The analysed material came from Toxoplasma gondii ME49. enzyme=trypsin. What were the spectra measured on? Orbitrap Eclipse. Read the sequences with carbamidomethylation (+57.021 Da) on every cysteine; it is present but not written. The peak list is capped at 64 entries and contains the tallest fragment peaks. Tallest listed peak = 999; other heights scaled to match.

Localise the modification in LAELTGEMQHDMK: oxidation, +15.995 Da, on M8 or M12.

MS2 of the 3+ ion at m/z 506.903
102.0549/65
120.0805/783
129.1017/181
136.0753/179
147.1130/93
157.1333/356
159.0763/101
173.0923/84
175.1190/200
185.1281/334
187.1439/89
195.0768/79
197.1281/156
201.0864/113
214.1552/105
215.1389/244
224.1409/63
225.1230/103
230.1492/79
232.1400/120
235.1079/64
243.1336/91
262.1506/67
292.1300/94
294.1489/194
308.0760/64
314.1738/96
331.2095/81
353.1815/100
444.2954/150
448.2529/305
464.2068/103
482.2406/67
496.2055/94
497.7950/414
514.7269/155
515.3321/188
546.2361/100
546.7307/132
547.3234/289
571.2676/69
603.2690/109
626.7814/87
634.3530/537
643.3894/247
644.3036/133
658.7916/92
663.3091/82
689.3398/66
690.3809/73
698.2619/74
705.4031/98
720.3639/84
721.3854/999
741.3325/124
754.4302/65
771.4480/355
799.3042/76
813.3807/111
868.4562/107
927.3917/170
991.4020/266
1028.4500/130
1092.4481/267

The site is M12: LAELTGEMQHDM[Oxidation]K. On the basis of y2 at 294.1489 and y4 at 546.2361, the site that fits is M12, not M8.

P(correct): 99%
Annotation:
| m/z | ion |
|---|---|
| 102.0549 | Imm-E |
| 129.1017 | y1-H2O |
| 147.1130 | y1 |
| 157.1333 | a2 |
| 185.1281 | b2 |
| 230.1492 | y2-CH4SO |
| 294.1489 | y2 |
| 314.1738 | b3 |
| 464.2068 | y8-CH4SO²⁺ |
| 482.2406 | y4-CH4SO |
| 496.2055 | y8²⁺ |
| 514.7269 | y9-CH4SO²⁺ |
| 546.2361 | y4 |
| 546.7307 | y9²⁺ |
| 571.2676 | y10-CH4SO²⁺ |
| 603.2690 | y10²⁺ |
| 658.7916 | y11-H2O²⁺ |
| 741.3325 | y6-CH4SO |
| 991.4020 | y8 |
| 1028.4500 | y9-CH4SO |
| 1092.4481 | y9 |